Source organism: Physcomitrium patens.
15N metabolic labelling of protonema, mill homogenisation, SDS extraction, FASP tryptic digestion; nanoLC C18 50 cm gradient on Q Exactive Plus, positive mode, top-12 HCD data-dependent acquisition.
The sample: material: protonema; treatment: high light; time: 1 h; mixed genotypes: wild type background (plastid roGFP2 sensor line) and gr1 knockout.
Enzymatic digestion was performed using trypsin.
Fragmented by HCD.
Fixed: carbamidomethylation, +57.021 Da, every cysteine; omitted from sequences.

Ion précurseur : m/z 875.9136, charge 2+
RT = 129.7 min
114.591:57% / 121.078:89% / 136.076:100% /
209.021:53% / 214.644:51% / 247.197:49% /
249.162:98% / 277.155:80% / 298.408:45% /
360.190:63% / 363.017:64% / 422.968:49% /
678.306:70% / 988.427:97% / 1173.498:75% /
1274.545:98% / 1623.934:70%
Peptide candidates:
* LYTVTGQYFEEDSAK (fairly confident)
Mods: none; Elemental formula: C79H115N17O28; Matched intensity: 56%; Bond coverage: 5 of 14; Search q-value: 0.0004; Protein: PsbP C-terminal domain-containing protein (LOC112280943, A9RK31); Species: Physcomitrium patens; Neutral mass: 1749.813 Da; Order taken from the database: L1-Y2, T3-V4, G6-Q7, Y8-F9, E10-K15
Identified fragments:
678.31  y6
988.43  y8
1173.50  y10
1274.55  y11
277.16  b2
360.19  b3-H2O
249.16  a2
136.08  imm. Y